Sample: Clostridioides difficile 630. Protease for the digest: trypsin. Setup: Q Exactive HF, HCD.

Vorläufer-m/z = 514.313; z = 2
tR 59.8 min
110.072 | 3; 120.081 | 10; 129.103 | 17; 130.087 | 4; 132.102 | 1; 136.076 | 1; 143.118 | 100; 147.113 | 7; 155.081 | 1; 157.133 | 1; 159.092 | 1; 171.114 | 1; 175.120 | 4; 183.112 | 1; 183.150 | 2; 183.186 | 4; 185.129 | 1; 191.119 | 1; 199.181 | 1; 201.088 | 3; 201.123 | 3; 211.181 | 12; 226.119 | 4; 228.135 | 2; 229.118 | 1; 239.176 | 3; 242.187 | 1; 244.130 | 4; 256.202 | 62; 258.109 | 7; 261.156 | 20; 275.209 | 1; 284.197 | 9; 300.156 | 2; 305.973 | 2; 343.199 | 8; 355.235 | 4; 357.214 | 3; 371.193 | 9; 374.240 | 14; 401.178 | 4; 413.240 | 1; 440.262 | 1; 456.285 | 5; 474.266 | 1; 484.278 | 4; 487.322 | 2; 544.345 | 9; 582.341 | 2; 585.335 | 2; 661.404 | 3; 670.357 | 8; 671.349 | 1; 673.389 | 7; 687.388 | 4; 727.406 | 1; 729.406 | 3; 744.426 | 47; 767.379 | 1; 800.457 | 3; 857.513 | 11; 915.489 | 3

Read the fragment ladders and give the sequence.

Taking the precursor at m/z 514.313 with its charge of 2+, we get a neutral mass of 1026.611 Da.

y series, C-terminal end first, starting from the mass of water plus a proton (19.018):
y1 147.113: +128.095 = K
y2 261.156: +114.043 = N
y3 374.240: +113.084 = L/I
y4 487.322: +113.082 = L/I
y5 544.345: +57.023 = G
y6 673.389: +129.044 = E
y7 744.426: +71.037 = A
y8 857.513: +113.087 = L/I
Beyond the last y ion, up to the whole peptide (MH+): 170.11 = L/I with the terminal +57.02

b fragments, read from the N-terminus, starting with one proton (1.007):
b1 171.114: +170.107 = L/I with the terminal +57.02
b2 284.197: +113.083 = L/I
b3 355.235: +71.038 = A
b4 484.278: +129.043 = E

(cam)-LIAEGILNK is the matched peptide, and its calculated mass is 1026.607 Da. These steps cannot tell L from I.

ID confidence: probable
Fragment ions: 147.113 [y1], 261.156 [y2], 374.240 [y3], 487.322 [y4], 544.345 [y5], 673.389 [y6], 744.426 [y7], 857.513 [y8], 171.114 [b1], 284.197 [b2], 355.235 [b3], 484.278 [b4], 129.103 [y1-H2O], 130.087 [y1-NH3], 244.130 [y2-NH3], 357.214 [y3-NH3], 727.406 [y7-NH3], 143.118 [a1], 256.202 [a2], 456.285 [a4], 157.133 [internal IA-CO], 185.129 [internal IA], 201.088 [internal AE], 228.135 [internal LN], 258.109 [internal AEG], 300.156 [internal EGI], 371.193 [internal IAEG], 413.240 [internal EGIL]